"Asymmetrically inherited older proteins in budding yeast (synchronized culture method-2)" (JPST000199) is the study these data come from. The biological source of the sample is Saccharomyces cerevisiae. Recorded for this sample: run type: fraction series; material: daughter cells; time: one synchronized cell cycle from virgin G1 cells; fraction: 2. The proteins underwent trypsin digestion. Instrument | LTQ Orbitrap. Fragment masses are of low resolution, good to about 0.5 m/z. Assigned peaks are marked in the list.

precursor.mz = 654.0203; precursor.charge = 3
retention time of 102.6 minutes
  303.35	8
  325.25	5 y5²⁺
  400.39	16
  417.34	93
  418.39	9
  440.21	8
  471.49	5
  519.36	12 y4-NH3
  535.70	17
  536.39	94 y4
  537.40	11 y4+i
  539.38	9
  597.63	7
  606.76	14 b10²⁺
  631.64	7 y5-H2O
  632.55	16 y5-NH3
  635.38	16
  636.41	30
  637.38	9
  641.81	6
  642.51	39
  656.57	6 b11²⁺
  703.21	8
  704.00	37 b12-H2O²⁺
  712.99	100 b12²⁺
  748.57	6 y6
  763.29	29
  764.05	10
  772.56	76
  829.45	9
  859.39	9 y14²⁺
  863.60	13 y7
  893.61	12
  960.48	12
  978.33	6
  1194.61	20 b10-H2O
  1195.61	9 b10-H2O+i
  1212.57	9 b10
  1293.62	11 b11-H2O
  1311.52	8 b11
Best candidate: EIDYK[Label:13C(6)]DDVLDVILNQR[Label:13C(6)], 80%
Measured neutral mass: 1959.039 Da